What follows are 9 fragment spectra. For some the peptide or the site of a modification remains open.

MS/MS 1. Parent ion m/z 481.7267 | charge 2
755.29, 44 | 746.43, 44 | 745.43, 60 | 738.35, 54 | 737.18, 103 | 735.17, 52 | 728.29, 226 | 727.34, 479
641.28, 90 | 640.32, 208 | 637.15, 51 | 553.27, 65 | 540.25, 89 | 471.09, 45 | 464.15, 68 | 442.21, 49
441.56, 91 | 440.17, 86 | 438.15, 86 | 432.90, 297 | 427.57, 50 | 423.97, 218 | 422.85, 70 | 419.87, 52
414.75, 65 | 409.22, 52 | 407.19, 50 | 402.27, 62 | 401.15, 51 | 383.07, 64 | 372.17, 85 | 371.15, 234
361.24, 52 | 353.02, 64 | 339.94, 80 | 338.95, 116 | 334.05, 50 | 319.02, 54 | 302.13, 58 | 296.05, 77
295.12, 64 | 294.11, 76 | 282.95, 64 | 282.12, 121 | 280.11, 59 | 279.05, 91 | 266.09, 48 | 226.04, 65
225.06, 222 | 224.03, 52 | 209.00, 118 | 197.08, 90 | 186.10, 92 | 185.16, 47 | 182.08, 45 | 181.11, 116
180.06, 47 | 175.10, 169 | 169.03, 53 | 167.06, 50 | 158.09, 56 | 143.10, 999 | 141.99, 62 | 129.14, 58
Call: HSSIS[Phospho]PVR
Estimated confidence: probable
Lower-ranked matches: HSS[Phospho]ISPVR [outside chance]
Fragment matches for the first candidate: 158.09: y1-NH3; 175.10: y1; 197.08: a2; 225.06: b2; 294.11: b3-H2O; 371.15: y3; 372.17: y3 M+1; 407.19: b4-H2O; 432.90: precursor-H3PO4++; 440.17: y4-H3PO4; 553.27: y5-H3PO4; 640.32: y6-H3PO4; 641.28: y6-H3PO4 M+1; 727.34: y7-H3PO4; 728.29: y7-H3PO4 M+1

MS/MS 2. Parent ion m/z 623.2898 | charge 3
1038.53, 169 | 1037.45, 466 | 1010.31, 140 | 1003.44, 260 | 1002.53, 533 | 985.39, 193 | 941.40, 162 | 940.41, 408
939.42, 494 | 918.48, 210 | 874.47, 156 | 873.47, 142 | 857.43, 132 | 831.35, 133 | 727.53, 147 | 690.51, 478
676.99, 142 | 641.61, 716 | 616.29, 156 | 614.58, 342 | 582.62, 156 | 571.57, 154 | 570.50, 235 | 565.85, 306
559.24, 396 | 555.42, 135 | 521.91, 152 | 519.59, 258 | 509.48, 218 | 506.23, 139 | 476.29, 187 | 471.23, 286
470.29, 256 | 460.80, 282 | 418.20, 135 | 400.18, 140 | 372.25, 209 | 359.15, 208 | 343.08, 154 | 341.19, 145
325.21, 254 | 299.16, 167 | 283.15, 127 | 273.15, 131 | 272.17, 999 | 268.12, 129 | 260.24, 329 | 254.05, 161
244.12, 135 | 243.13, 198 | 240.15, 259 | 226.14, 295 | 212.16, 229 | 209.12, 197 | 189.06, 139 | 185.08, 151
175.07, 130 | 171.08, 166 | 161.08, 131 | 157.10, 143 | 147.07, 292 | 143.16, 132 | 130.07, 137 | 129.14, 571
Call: STQTAPSSAPST[Phospho]GQKSPR
Estimated confidence: favoured
Lower-ranked matches: STQTAPSSAPS[Phospho]TGQKSPR [outside chance]; STQTAPSSAPSTGQKS[Phospho]PR [outside chance]
Fragment matches for the first candidate: 157.10: y1-H2O; 161.08: a2; 171.08: b2-H2O; 175.07: y1; 189.06: b2; 272.17: y2; 299.16: b3-H2O; 359.15: y3; 400.18: b4-H2O; 418.20: b4; 460.80: y13+++; 470.29: y4-NH3 or y9-H3PO4++; 519.59: y9++; 641.61: y12++ or y13-H3PO4++; 676.99: y14-H3PO4++; 690.51: y13++; 727.53: y15-H3PO4++; 831.35: b9; 1037.45: y9; 1038.53: y9 M+1

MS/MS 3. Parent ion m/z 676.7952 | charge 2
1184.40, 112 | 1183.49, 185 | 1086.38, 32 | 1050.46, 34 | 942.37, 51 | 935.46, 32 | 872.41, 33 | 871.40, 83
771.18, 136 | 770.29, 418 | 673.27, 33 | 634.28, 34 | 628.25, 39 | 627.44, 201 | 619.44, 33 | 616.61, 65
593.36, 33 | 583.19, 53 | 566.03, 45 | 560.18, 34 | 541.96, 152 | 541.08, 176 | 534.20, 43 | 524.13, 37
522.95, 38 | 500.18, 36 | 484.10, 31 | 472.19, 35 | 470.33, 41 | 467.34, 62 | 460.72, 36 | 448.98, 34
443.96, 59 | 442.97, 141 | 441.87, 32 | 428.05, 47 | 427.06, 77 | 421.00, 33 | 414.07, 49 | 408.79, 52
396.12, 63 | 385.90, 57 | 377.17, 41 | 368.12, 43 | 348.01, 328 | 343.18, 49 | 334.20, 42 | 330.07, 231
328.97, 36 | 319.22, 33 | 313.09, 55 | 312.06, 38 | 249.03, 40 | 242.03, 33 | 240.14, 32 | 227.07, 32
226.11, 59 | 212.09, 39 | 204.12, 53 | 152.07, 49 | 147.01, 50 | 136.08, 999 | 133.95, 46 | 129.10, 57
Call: VS[Phospho]GSATPNSEAPR
Estimated confidence: favoured
Lower-ranked matches: VSGS[Phospho]ATPNSEAPR [outside chance]
Fragment matches for the first candidate: 226.11: b3-H3PO4; 249.03: b2-H2O; 313.09: b4-H3PO4; 343.18: y3; 472.19: y4; 541.08: y5-H2O; 583.19: b6; 627.44: y12++; 673.27: y6; 770.29: y7; 771.18: y7 M+1; 871.40: y8; 872.41: y8 M+1; 942.37: y9; 1086.38: y11

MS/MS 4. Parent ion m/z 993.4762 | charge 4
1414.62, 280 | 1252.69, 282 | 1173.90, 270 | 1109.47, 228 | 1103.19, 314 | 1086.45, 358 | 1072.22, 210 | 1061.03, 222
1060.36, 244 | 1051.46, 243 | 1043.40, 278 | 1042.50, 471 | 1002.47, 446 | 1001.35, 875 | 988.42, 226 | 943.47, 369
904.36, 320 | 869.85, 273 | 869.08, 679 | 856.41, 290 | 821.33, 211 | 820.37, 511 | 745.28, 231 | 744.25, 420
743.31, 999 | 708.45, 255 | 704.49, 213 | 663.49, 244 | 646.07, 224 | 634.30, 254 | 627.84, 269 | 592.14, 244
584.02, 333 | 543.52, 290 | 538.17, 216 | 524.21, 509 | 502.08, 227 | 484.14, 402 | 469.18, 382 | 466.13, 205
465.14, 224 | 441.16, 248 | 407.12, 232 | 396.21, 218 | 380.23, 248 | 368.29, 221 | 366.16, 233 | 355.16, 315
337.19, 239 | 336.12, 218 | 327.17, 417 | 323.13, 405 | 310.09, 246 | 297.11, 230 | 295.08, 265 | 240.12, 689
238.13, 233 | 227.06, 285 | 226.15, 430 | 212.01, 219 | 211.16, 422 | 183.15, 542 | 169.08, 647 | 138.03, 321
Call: no confident match

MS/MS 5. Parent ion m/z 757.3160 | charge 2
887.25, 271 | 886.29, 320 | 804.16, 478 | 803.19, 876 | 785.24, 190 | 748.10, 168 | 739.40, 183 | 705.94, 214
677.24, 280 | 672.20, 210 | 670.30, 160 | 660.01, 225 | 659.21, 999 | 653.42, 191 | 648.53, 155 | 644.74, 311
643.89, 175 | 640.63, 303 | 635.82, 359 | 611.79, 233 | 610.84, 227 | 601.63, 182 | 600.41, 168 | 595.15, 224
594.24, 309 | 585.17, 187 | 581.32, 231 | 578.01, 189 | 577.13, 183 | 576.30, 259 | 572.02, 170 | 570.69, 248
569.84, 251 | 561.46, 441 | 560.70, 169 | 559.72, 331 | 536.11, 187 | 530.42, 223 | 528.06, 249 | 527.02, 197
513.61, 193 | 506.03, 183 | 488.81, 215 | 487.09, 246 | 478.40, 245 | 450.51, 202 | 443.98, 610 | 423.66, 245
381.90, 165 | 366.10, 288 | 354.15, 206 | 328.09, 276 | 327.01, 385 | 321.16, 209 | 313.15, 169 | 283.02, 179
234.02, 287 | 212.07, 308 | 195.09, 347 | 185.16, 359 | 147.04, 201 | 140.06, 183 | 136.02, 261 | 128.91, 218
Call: no peptide assigned

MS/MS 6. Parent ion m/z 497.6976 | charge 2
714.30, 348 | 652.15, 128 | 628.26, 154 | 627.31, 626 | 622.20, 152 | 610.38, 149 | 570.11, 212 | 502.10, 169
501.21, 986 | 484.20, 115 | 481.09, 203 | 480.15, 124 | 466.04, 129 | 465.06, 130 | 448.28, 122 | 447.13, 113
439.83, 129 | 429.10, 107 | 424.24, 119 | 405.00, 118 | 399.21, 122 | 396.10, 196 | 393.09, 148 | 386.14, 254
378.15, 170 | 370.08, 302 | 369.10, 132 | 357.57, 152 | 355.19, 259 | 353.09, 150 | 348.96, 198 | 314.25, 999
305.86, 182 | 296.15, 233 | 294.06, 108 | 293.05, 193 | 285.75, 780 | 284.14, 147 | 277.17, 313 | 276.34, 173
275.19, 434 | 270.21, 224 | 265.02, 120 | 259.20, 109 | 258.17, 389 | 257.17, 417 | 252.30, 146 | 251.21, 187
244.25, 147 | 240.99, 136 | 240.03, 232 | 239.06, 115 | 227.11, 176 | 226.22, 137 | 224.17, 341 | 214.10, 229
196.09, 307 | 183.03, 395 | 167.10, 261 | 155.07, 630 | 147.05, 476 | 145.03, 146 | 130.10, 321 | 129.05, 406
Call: S[Phospho]LSAIES[Phospho]K
Estimated confidence: probable
Fragment matches: 129.05: y1-H2O; 147.05: y1; 183.03: b2-H3PO4; 270.21: b3-H3PO4; 296.15: y2-H2O; 314.25: y2 or y5++; 627.31: y5; 628.26: y5 M+1; 714.30: y6

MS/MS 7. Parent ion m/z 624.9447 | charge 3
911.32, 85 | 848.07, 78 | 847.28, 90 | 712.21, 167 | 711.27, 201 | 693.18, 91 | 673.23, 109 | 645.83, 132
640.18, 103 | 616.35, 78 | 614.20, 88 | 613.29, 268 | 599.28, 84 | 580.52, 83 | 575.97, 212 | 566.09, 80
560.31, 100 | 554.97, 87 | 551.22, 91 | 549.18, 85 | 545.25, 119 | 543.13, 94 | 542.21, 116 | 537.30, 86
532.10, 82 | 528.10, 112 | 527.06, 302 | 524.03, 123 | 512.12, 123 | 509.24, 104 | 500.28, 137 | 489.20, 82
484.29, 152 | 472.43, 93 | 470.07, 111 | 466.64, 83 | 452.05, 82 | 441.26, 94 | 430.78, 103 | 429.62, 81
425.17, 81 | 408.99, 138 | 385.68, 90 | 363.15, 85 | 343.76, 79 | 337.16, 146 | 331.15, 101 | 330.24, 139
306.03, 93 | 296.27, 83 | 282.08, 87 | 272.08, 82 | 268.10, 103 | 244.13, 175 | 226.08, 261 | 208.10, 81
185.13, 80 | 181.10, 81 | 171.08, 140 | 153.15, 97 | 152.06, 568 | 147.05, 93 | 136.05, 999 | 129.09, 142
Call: AAM[Oxidation]HTYSSPTVATQS[Phospho]PK
Estimated confidence: favoured
Lower-ranked matches: AAM[Oxidation]HTYSSPTVAT[Phospho]QSPK [outside chance]
Fragment matches for the first candidate: 129.09: y1-H2O; 136.05: imm Y; 147.05: y1; 226.08: y2-H2O; 244.13: y2; 441.26: y4-H3PO4; 542.21: y5-H3PO4; 613.29: y6-H3PO4; 614.20: y6-H3PO4 M+1; 640.18: y5; 673.23: b6-H2O or y12++; 711.27: y6; 911.32: y8

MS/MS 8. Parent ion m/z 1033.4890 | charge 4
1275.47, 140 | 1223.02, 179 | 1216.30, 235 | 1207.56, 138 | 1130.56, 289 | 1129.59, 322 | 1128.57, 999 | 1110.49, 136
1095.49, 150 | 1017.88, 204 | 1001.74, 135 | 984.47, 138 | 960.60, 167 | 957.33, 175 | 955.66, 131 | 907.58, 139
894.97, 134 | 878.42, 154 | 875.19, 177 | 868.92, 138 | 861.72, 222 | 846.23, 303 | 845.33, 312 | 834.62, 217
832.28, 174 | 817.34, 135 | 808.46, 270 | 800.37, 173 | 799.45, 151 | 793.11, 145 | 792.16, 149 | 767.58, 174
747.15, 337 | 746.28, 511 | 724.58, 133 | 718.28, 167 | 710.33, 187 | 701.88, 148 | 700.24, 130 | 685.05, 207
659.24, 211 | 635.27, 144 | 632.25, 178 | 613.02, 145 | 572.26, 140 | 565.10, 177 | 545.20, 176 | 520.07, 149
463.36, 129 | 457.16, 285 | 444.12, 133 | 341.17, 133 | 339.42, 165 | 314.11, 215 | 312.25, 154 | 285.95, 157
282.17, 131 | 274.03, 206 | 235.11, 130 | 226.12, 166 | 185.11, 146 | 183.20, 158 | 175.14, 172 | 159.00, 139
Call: none found

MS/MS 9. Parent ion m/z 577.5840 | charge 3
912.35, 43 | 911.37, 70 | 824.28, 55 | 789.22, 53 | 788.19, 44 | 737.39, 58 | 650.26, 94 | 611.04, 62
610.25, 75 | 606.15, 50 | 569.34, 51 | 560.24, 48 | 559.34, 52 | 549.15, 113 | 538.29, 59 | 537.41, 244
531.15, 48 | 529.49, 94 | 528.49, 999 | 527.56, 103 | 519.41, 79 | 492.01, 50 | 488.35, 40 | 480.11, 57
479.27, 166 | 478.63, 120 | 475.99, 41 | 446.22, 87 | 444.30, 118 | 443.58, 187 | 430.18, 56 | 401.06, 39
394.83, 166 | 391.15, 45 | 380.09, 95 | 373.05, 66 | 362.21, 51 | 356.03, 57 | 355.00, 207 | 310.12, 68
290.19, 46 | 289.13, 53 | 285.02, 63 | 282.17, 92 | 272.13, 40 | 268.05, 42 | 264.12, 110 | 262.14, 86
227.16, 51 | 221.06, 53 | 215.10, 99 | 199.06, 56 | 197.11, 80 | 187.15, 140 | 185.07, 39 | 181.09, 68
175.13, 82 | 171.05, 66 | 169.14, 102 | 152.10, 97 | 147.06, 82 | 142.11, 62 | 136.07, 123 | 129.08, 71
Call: LTPTT[Phospho]PESSSTGTEDK
Estimated confidence: favoured
Lower-ranked matches: LTPT[Phospho]TPESSSTGTEDK [outside chance]; LT[Phospho]PTTPESSSTGTEDK [outside chance]
Fragment matches for the first candidate: 129.08: y1-H2O; 147.06: y1; 187.15: a2; 197.11: b2-H2O; 215.10: b2; 262.14: y2; 391.15: y3; 549.15: y5; 569.34: y11++; 650.26: y6; 737.39: y7; 824.28: y8; 911.37: y9; 912.35: y9 M+1

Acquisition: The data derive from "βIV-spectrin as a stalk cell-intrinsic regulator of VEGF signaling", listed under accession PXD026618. The sample material stems from Mus musculus. The study asks how the cytoskeletal protein betaIV-spectrin regulates sprouting angiogenesis and VEGF receptor 2 signaling. Proteomes and phosphoproteomes of control and betaIV-spectrin knockdown (shRNA) mouse embryonic endothelial cells were compared by label-free LC-MS/MS. The measurements were made on Orbitrap Fusion Lumos. Low-resolution MS/MS; allow 0.5 m/z on fragment masses.